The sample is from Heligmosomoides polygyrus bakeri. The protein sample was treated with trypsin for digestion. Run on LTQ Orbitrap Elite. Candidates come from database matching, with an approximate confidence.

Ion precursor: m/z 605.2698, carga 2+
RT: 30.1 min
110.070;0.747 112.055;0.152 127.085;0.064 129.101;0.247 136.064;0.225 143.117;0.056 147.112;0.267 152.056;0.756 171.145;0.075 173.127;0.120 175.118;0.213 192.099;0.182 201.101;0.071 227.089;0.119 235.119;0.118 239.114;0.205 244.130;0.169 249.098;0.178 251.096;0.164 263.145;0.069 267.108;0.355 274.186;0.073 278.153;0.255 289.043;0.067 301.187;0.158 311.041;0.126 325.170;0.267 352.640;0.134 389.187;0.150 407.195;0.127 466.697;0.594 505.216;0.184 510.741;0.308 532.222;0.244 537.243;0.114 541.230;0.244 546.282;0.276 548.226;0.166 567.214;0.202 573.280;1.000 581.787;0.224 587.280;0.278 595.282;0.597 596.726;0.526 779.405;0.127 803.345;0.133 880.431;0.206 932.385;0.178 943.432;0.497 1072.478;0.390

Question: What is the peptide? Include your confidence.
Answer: HEANDHVEMK (99%)

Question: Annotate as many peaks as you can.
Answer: 110.070 -> imm(H), 129.101 -> y1-H2O, 147.112 -> y1, 239.114 -> a2, 249.098 -> b2-H2O, 267.108 -> b2, 278.153 -> y2, 352.640 -> b6^2, 389.187 -> y3-H2O, 407.195 -> y3, 466.697 -> b8^2, 532.222 -> b9^2, 567.214 -> b5, 803.345 -> b7, 932.385 -> b8, 943.432 -> y8, 1072.478 -> y9